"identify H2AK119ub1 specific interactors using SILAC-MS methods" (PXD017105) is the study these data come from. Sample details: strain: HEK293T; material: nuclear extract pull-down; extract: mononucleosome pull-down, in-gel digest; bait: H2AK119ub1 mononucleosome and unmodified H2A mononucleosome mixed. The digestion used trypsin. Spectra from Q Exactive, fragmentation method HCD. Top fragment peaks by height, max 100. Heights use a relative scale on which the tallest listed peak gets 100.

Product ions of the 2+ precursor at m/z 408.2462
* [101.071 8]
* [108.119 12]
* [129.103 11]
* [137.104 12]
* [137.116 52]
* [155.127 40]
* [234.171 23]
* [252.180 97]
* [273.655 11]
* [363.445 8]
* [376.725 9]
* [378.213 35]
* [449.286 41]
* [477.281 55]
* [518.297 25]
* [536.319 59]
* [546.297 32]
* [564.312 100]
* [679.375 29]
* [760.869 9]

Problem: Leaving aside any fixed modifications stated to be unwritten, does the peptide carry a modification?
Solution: Yes. Modification(s): a heavy SILAC label on R1 and a heavy SILAC label on K7.

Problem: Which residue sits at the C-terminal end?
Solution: K = lysine.

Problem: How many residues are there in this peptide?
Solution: 7 residues long.

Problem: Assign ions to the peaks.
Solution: [(155.127, "y1 +K[+8.0142]"), (252.180, "y2 +P"), (378.213, "b3 +R[+10.0083]PN"), (477.281, "b4 +V"), (564.312, "b5 +S"), (137.116, "y1-H2O"), (234.171, "y2-H2O"), (546.297, "b5-H2O"), (273.655, "b5-H2O 2+"), (449.286, "a4"), (536.319, "a5")]

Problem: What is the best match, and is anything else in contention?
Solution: R[+10.0083]PNVSPK[+8.0142] (near certain, 99%)

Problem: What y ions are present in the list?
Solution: y1 and y2.

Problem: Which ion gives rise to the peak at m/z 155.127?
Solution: m/z 155.127: y1, the last residue (K), charge 1+.